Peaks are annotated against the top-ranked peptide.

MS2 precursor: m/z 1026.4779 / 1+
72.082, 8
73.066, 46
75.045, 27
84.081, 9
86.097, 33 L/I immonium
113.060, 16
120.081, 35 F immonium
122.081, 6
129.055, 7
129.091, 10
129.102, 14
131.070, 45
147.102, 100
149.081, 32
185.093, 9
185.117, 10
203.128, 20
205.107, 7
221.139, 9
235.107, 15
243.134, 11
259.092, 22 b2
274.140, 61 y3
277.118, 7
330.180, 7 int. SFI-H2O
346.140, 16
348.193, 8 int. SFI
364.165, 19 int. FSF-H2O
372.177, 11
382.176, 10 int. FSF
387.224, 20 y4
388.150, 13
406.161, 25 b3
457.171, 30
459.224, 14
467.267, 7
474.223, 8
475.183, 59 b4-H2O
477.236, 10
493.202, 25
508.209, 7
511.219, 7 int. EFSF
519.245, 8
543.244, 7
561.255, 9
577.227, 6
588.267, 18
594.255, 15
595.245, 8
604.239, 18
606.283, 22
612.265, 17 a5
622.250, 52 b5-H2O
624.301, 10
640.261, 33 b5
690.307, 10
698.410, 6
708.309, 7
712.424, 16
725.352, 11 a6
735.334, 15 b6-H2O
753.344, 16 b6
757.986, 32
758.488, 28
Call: EEFSFIPSA
How sure: 99%
Mods: none
Molecular formula: C48H67N9O16
Precursor mass error: +0.0 ppm
Share of listed intensity explained: 37%
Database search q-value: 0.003
Residues whose order the peaks leave open: S4-F5, P7-A9

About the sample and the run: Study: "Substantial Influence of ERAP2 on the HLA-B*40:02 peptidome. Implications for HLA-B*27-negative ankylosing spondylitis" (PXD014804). Sampled organism(s): Homo sapiens. Sample details: strain: HMy2.C1R transfected with HLA-B*40:02; material: B lymphoblastoid cells; extract: HLA class I-bound peptides (W6/32 immunoaffinity, acid elution). Protease digestion: not performed. The fragmentation method was HCD, and the measurements were made on Q Exactive.